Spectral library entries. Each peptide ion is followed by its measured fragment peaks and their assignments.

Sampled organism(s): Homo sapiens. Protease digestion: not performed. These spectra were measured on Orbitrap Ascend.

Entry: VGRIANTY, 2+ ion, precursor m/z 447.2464
110.072 2
120.081 8
124.120 2
129.102 11 a2
136.076 24 imm(Y)
147.044 3
149.045 19
157.134 2
165.055 13
166.086 3
182.082 21 y1
187.145 3
203.111 5
223.064 12
225.043 7
245.226 3
246.134 19
265.119 2 y2-H2O
283.130 9 y2
297.039 19
301.076 8
313.199 4 b3
326.986 8
341.018 37
341.691 6
343.016 100
348.197 3 b7-NH3²⁺
356.710 3 b7²⁺
359.029 19
361.027 57
384.236 3
397.742 4
403.208 6
411.147 2
429.090 8
430.236 5
431.087 17
433.772 10
438.243 4 precursor-H2O²⁺
438.736 4 precursor-NH3²⁺
469.325 4 a5
487.784 3
493.267 26
497.320 17 b5
512.297 4
514.348 2
552.326 4
594.341 3 b6-NH3
611.364 49 b6
613.341 3
630.296 6
666.406 4
668.386 8
684.417 14 a7
688.986 5
694.400 12 b7-H2O
701.372 3
712.411 20 b7
714.390 3
729.363 6
777.391 5 y7-NH3
779.380 3
794.416 6 y7
830.454 5
Confidence in the match: 99%

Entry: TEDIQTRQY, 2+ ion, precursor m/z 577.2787
136.076 3 imm(Y)
140.071 8
165.055 1
168.066 3
170.045 2
182.082 2 y1
185.092 5
201.124 6
203.103 35 a2
213.087 2 b2-H2O
221.084 1
227.067 1 ED-H2O internal
231.098 23 b2
245.077 1 ED internal
285.010 1
292.129 4 y2-H2O
293.114 3 y2-NH3
310.139 1 y2
328.114 3 b3-H2O
346.125 33 b3
355.070 9
357.177 1 DIQ internal
386.215 1 QTR internal
431.214 6 a4
449.214 1 y3-NH3
459.209 4 b4
466.242 8 y3
514.273 1 QTRQ internal
535.264 1
550.261 2 y4-NH3
567.289 25 y4
568.773 2
569.260 1 b5-H2O
614.328 2
661.298 1
677.339 3 y5-H2O
678.321 8 y5-NH3
695.348 53 y5
714.391 1
742.381 3
760.394 1
791.409 1 y6-NH3
808.432 26 y6
844.417 9 b7
894.383 1
905.450 2 y7-H2O
906.434 11 y7-NH3
923.459 100 y7
972.474 5 b8
1034.493 2 y8-H2O
1052.501 6 y8
1062.483 2
1108.534 1
1153.539 11
Confidence in the match: 99%

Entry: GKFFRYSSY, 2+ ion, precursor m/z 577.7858
119.050 6
120.081 16 imm(F)
123.044 7
129.102 71
136.076 60 imm(Y)
147.044 7
165.055 40
182.082 73 y1
186.124 13 b2
188.074 9
221.085 9
228.135 11
233.096 27
243.109 6
243.134 12
249.160 8
261.091 14
269.114 6 y2
276.171 6
295.166 13
309.168 8
313.122 25
355.071 38
364.683 9
391.218 7
408.716 6
417.231 15
422.716 6
431.227 9
473.773 7
487.179 7
520.342 6
568.790 8
617.334 8
634.321 21
698.381 9
711.331 8
728.359 88
745.384 7
747.403 17
762.369 15
763.445 8
813.451 10
818.420 21
822.375 25 y6
824.422 21
841.444 100
861.449 45
865.410 7
877.489 12
886.453 7 b7
892.452 16
893.468 44
894.460 16
917.486 11
928.480 21
969.448 74 y7
972.479 31
974.526 19
983.514 8
1022.463 22
1023.440 7
1154.583 59
1154.703 73
Confidence in the match: 95%

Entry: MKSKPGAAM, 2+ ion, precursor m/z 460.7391
110.071 4
127.087 1 PG-CO internal
129.102 87
133.032 5
149.045 1
150.059 13 y1
155.082 2 PG internal
155.118 1
167.118 2
198.124 1 KS-H2O internal
200.140 3
212.140 1
215.122 4
216.135 3 KS internal
221.096 5 y2
226.119 7 PGA internal
243.116 3 b2-NH3
260.143 10 b2
269.161 3
282.051 1
287.646 2
297.156 11 PGAA internal
299.208 1
301.643 2
306.696 1
315.167 2
329.164 1 b3-H2O
344.229 1 KSK internal
347.175 1 b3
352.168 1
354.214 2 KPGA internal
377.208 1 b8-H2O²⁺
382.209 1
386.213 4 b8²⁺
416.716 1
417.246 3
423.234 1
424.219 2
428.196 2
436.735 1
441.161 1
441.245 3
446.207 59 y5
465.221 1
475.269 2 b4
494.273 2
495.257 1
512.284 5
569.343 2
572.304 2
574.302 10 y6
622.289 7
640.379 10
643.324 4 y7-H2O
661.335 100 y7
700.380 8 b7
721.355 16
743.423 7 a8
753.409 1 b8-H2O
771.420 19 b8
789.430 66 y8
800.399 1
902.458 11
920.469 50 precursor
Confidence in the match: 99%